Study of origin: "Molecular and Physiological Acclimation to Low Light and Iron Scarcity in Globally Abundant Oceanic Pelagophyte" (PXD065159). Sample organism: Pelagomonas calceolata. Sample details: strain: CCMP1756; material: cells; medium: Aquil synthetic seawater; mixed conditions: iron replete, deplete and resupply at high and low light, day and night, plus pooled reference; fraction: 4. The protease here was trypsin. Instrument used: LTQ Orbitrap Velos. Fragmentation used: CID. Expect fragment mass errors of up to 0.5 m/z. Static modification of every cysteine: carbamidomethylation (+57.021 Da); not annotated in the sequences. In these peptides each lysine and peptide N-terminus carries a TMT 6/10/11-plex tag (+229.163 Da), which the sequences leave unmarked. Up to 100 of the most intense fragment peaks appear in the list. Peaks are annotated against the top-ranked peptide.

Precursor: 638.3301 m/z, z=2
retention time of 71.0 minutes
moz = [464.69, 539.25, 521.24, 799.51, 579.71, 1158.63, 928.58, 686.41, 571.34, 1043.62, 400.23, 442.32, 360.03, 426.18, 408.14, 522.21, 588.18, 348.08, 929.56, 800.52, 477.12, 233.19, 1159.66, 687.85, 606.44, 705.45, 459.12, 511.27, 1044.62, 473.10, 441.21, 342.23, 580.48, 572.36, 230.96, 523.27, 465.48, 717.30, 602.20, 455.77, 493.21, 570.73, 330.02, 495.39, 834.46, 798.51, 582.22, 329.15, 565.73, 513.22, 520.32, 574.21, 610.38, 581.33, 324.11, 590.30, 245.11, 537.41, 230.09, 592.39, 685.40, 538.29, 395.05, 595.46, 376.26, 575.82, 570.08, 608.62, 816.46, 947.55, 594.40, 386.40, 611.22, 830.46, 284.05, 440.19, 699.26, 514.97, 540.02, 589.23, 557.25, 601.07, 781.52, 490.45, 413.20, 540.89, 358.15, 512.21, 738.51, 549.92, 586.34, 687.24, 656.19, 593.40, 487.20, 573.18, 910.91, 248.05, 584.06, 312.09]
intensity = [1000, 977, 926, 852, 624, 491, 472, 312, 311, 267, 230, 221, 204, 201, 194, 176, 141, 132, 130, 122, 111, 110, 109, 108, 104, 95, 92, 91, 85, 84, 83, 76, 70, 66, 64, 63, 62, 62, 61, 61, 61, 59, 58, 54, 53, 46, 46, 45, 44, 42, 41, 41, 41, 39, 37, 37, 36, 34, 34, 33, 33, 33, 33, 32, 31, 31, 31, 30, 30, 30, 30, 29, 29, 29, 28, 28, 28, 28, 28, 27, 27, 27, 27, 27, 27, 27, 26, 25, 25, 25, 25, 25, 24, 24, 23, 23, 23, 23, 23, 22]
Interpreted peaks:
799.51  b(5)
1158.63  b(8)
928.58  b(6)
686.41  b(4)
571.34  b(3)
1043.62  b(7)
442.32  b(2)
348.08  y(3)
929.56  b(6) isotope
800.52  b(5) isotope
477.12  y(4)
233.19  y(2)
1159.66  b(8) isotope
705.45  y(6)
459.12  y(4)-H2O
1044.62  b(7) isotope
834.46  y(7)
590.30  y(5)
781.52  b(5)-H2O
Candidates, best first:
* VIEDLEDDV	99%
Modifications: only the fixed ones; Elemental formula: C52[13C]4H91N10[15N]O22; Monoisotopic mass: 1274.6445 Da; Mass error: +0.9 ppm; Backbone bonds with an ion: 7 of 8; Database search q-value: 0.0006; Stretches of unproven order: V1-I2